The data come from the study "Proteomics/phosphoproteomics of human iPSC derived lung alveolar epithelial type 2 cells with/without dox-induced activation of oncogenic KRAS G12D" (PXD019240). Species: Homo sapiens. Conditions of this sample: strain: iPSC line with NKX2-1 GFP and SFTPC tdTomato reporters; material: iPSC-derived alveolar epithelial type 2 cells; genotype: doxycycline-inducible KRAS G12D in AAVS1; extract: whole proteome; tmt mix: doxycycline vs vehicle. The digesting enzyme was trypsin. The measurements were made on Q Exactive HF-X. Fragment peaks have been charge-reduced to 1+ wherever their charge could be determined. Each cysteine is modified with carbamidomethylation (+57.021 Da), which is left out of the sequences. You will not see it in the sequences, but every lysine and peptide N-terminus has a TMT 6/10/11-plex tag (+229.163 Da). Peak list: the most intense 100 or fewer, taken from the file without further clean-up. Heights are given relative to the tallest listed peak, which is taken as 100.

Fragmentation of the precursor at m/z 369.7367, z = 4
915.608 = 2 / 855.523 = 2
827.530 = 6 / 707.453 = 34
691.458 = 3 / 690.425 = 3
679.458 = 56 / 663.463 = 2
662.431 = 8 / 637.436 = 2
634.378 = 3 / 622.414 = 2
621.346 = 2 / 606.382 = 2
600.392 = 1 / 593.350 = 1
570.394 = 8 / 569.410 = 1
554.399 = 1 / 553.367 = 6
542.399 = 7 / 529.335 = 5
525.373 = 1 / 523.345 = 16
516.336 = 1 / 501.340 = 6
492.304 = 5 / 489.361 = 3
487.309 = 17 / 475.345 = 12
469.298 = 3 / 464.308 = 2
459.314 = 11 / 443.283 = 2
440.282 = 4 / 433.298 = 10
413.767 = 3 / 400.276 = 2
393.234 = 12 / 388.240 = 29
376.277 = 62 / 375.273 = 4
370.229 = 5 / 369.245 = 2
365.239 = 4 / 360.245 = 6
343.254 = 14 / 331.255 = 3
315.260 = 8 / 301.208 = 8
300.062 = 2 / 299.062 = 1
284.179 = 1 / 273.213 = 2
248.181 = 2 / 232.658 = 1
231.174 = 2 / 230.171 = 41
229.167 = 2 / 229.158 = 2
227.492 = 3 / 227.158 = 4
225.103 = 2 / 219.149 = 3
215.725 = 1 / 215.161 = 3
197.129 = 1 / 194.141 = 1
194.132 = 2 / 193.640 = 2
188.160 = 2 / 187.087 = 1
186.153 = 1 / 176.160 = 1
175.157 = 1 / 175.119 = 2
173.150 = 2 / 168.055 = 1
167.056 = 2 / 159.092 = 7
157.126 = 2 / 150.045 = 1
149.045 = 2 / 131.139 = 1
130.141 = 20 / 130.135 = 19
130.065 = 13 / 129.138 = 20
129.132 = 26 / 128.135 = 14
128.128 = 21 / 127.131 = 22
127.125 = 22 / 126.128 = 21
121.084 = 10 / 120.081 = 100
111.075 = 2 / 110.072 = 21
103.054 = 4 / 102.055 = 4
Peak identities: 376.277 = y1 +K, 523.345 = y2 +F, 622.414 = y3 +V, 193.640 = b1²⁺ +R, 229.158 = b2²⁺ +A, 570.394 = b3 +L, 707.453 = b4 +H, 440.282 = b2-NH3, 553.367 = b3-NH3, 690.425 = b4-NH3, 542.399 = a3, 679.458 = a4, 365.239 = parent-H2O⁴⁺, 110.072 = H immonium, 120.081 = F immonium, 230.171 = intact tag, 126.128 = reporter, 127.125 = reporter, 127.131 = reporter, 128.128 = reporter, 128.135 = reporter, 129.132 = reporter, 129.138 = reporter, 130.135 = reporter, 130.141 = reporter, 131.139 = reporter, 111.075 = H immonium M+1, 121.084 = F immonium M+1, 194.141 = b1²⁺ M+1, 231.174 = intact tag M+1
Likeliest peptide: RALHFVFK
ID confidence: very high
Other contenders: -
Modified residues: only the fixed ones | Calculated monoisotopic mass: 1474.9178 Da | Organism: Homo sapiens | Observed mass: 1474.918 Da | Residues whose order the peaks leave open: none